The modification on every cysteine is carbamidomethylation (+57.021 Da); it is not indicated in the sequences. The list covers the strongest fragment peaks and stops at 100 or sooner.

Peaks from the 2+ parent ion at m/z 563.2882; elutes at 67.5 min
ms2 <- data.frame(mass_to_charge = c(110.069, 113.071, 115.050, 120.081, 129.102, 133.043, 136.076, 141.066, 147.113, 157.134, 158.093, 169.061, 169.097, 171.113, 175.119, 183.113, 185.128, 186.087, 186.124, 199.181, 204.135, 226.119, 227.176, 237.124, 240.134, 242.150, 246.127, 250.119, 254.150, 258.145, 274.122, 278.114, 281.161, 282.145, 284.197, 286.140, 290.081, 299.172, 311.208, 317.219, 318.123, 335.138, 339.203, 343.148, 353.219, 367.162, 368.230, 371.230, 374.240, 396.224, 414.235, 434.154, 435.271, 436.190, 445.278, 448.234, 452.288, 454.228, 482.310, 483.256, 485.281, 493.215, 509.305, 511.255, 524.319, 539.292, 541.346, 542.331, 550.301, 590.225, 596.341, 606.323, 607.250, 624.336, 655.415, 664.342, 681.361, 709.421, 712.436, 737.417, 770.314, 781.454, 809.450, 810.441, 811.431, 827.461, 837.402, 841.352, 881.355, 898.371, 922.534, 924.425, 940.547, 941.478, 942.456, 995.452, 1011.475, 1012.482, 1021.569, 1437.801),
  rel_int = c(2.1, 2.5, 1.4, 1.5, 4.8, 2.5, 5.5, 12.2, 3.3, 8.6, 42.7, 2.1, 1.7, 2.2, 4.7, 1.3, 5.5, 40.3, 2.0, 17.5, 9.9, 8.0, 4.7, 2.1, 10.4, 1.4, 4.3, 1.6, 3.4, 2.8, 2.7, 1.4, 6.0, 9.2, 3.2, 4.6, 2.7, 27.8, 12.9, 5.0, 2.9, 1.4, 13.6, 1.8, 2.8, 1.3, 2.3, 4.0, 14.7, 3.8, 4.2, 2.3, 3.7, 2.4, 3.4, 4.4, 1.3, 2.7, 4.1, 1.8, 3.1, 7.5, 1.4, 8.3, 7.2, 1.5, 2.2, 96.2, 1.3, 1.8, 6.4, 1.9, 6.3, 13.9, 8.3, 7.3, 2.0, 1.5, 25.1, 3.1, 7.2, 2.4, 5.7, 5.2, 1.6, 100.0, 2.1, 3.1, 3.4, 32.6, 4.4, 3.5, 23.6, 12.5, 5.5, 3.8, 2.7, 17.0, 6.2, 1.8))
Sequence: IANYNDFIR
Confidence: firm, 99%
Also possible: -
Modifications: none
Calculated mass: 1124.5615 Da
Precursor error: +0.3 ppm
Backbone bonds with an ion: 7 of 8
From protein: Peptidase S1 domain-containing protein (g.5876, A0A1B6ER95)
Protein positions: 178-186
Order taken from the database: F7-I8
Fragment ions:
| m/z | ion |
|---|---|
| 120.081 | Imm-F |
| 136.076 | Imm-Y |
| 157.134 | a2 |
| 158.093 | y1-NH3 |
| 175.119 | y1 |
| 185.128 | b2 |
| 281.161 | b3-H2O |
| 282.145 | b3-NH3 |
| 299.172 | b3 |
| 435.271 | y3 |
| 550.301 | y4 |
| 664.342 | y5 |
| 924.425 | y7-NH3 |
| 995.452 | y8-NH3 |
| 1012.482 | y8 |

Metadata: Recorded for this sample: organism: Cuerna striata; material: spermatostyles (pooled from several males); extract: SDS-PAGE gel slice, in-gel tryptic digest; fraction: gel slice 3. Protease: trypsin. Instrument | Orbitrap Fusion Lumos.